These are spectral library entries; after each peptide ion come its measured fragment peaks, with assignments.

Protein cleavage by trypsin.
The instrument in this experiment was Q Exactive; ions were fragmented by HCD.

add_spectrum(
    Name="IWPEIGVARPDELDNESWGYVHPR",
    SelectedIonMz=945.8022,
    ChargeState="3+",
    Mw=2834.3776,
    peaks={110.072: (5, "immonium H"), 120.082: 9, 136.076: (7, "immonium Y"), 141.006: 5, 141.102: 43, 147.113: 5, 159.092: (16, "immonium W"), 175.120: (7, "y1"), 187.087: 7, 199.108: (7, "int. PE-CO"), 201.124: 5, 215.139: 8, 227.103: (23, "int. PE"), 243.135: 10, 272.175: (41, "y2"), 294.148: 7, 300.171: (21, "b2"), 340.188: (6, "int. PEI"), 358.162: 34, 409.230: (9, "y3"), 427.182: 6, 457.216: 8, 508.303: (5, "y4"), 528.251: 7, 556.229: 5, 675.322: 7, 728.385: (19, "y6"), 768.373: 9, 768.877: 11, 840.394: 8, 840.740: 6, 845.056: 8, 846.082: (27, "y22+++"), 904.389: 13, 914.466: (9, "y7"), 936.472: 5, 939.453: 9, 964.451: 5, 1001.506: (11, "y8"), 1002.488: 8, 1003.458: 21, 1020.979: (5, "y17++"), 1045.975: 6, 1046.480: 12, 1090.532: (5, "y19-NH3++"), 1099.029: (23, "y19++"), 1116.534: 6, 1133.528: 5, 1155.575: (22, "y20++"), 1176.550: 5, 1203.563: 13, 1204.584: 11, 1220.096: (8, "y21++"), 1244.582: (6, "y10"), 1260.115: (7, "y22-NH3++"), 1261.097: 6, 1268.609: (100, "y22++"), 1292.662: 8, 1293.639: 6, 1332.614: 8, 1355.636: 6, 1356.657: 5, 1419.651: 11, 1535.746: 7}
)
Probability: 0.99

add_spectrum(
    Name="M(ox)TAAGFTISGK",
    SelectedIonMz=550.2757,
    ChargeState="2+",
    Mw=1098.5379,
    peaks={101.071: (22, "int. AG-CO"), 102.055: 21, 104.053: (9, "immonium M"), 110.072: 57, 112.076: 10, 120.081: (53, "immonium F"), 127.087: 8, 129.066: (25, "int. AG"), 129.103: (65, "y1-H2O"), 130.087: (40, "y1-NH3"), 136.076: 59, 141.102: 9, 147.113: (58, "y1"), 155.082: 21, 157.097: 32, 157.133: 10, 167.081: 7, 175.120: 40, 183.076: 7, 185.092: (18, "b2-CH4SO"), 185.129: 9, 186.124: (9, "y2-H2O"), 187.108: (10, "y2-NH3"), 187.144: (24, "int. TI-CO"), 201.124: (7, "int. IS"), 204.135: (21, "y2"), 210.089: 7, 215.139: (10, "int. TI"), 217.082: 8, 217.137: 9, 220.136: 8, 221.096: (32, "a2"), 226.119: 9, 240.098: 7, 243.151: 7, 249.091: (100, "b2"), 251.149: 9, 274.123: 8, 283.144: 9, 291.167: (58, "y3"), 301.495: 19, 306.148: (7, "int. GFT"), 320.128: (24, "b3"), 355.125: 17, 404.250: (20, "y4"), 425.765: 7, 426.160: 8, 442.268: 11, 468.249: (7, "y10-NH3++"), 505.300: (39, "y5"), 518.279: (8, "parent-CH4SO++"), 533.288: 8, 541.272: (22, "parent-H2O++"), 575.305: 29, 589.992: 9, 647.319: 8, 652.369: (11, "y6"), 674.366: 10, 709.390: (85, "y7"), 780.427: (89, "y8"), 828.440: 9, 851.466: (79, "y9"), 952.507: (21, "y10"), 962.487: 10}
)
Probability: 0.99

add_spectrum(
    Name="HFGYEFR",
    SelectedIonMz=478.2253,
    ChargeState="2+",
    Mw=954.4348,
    peaks={101.071: 3, 102.055: (3, "immonium E"), 104.053: 18, 110.072: (100, "immonium H"), 112.087: (2, "immonium R-NH3"), 116.071: 2, 119.561: 3, 120.081: (13, "immonium F"), 129.103: 23, 130.087: 12, 136.076: (9, "immonium Y"), 138.066: 5, 141.103: 2, 143.118: 8, 147.113: 35, 157.134: 2, 158.093: (5, "y1-NH3"), 159.092: 3, 171.114: 4, 173.129: 3, 175.119: (20, "y1"), 183.113: 3, 199.181: 2, 200.140: 3, 201.123: 12, 209.104: 3, 212.119: 5, 219.150: 2, 223.155: 5, 226.156: 3, 244.166: 15, 251.151: 11, 257.140: (28, "a2"), 260.144: 7, 266.125: 4, 272.173: 2, 278.154: 48, 285.135: (21, "b2"), 304.165: 3, 305.160: (5, "y2-NH3"), 314.153: 8, 322.188: (19, "y2"), 324.146: (3, "b3-H2O"), 332.165: 2, 347.175: 4, 361.199: 13, 365.187: 47, 375.171: 3, 377.123: 2, 379.209: 11, 386.129: 3, 419.665: 4, 434.212: 2, 442.670: 7, 443.241: 3, 450.280: 5, 460.261: 22, 461.252: 3, 469.224: (4, "parent-H2O++"), 556.298: 3, 614.294: (2, "y4"), 629.314: 2, 671.315: (42, "y5"), 818.384: (44, "y6")}
)
Probability: 0.99

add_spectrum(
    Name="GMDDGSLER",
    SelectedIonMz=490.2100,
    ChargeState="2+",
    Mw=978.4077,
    peaks={102.056: (10, "immonium E"), 110.072: 7, 113.071: 27, 114.092: 6, 129.103: 20, 130.087: 5, 147.113: 6, 155.094: 5, 155.118: 2, 159.113: 100, 161.075: (17, "a2"), 173.093: 5, 175.119: (10, "y1"), 187.108: 21, 189.070: (6, "b2"), 189.159: 4, 200.637: 5, 201.087: 4, 201.123: 2, 218.150: 2, 234.145: 3, 241.082: 6, 245.077: 4, 249.099: 3, 259.093: 5, 266.124: 6, 276.065: 2, 276.192: 19, 292.663: 5, 316.115: 8, 348.178: 3, 370.126: 3, 387.228: 2, 400.269: 5, 405.236: 4, 415.185: 3, 417.248: (3, "y3"), 427.186: 2, 444.211: 3, 451.233: 3, 451.570: 3, 456.910: 4, 457.241: 3, 469.288: 3, 516.273: 3, 526.257: 3, 534.278: 6, 543.281: 7, 561.301: (14, "y5"), 584.316: 10, 620.815: 3, 645.311: 3, 656.365: 3, 663.320: 10, 676.325: (9, "y6"), 695.344: 3, 713.348: 11, 713.466: 3, 750.324: 2, 774.352: 13, 791.354: (27, "y7"), 792.362: 52, 826.443: 8, 924.424: 3}
)
Probability: 0.99

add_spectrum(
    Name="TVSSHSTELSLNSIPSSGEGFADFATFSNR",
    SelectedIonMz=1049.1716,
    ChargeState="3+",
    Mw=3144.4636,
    peaks={110.072: (9, "immonium H"), 120.081: (11, "immonium F"), 136.076: 10, 147.113: 5, 173.129: (18, "a2"), 175.119: (11, "y1"), 184.072: (9, "int. NS-H2O"), 201.124: (12, "b2"), 202.083: (5, "int. NS"), 216.098: 9, 228.134: (11, "int. LN"), 297.157: (5, "int. SLN-H2O"), 301.518: 5, 315.167: (13, "int. SLN"), 376.195: (10, "y3"), 384.190: 4, 458.190: (9, "int. PSSGE"), 463.199: 5, 506.241: (12, "y4-NH3"), 523.266: (5, "y4"), 624.308: (10, "y5"), 663.322: (33, "b13-H2O++"), 672.326: (23, "b13++"), 695.343: (9, "y6"), 829.370: (14, "b8"), 836.877: (9, "y16-NH3++"), 842.411: (20, "y7"), 845.378: (65, "y16++"), 942.451: (28, "b9"), 951.451: 4, 957.449: (18, "y8"), 981.479: 10, 1011.470: (15, "b10-H2O"), 1018.489: 4, 1028.472: (17, "y9"), 1029.485: (30, "b10"), 1037.496: 4, 1124.546: (14, "b11-H2O"), 1137.543: 5, 1138.561: 9, 1142.579: (11, "b11"), 1143.554: 5, 1175.540: (9, "y10"), 1176.559: 5, 1232.561: (25, "y11"), 1233.581: 15, 1256.619: (10, "b12"), 1292.594: 4, 1303.628: 10, 1325.636: (25, "b13-H2O"), 1326.617: (17, "b13-NH3"), 1343.641: (18, "b13"), 1366.646: 9, 1403.632: 5, 1418.613: (10, "y13"), 1419.637: 5, 1438.720: (23, "b14-H2O"), 1453.803: 4, 1456.730: (21, "b14"), 1505.654: (4, "y14"), 1592.684: (9, "y15"), 1672.731: (5, "y16-NH3"), 1674.764: 4, 1689.759: (100, "y16")}
)
Probability: 0.90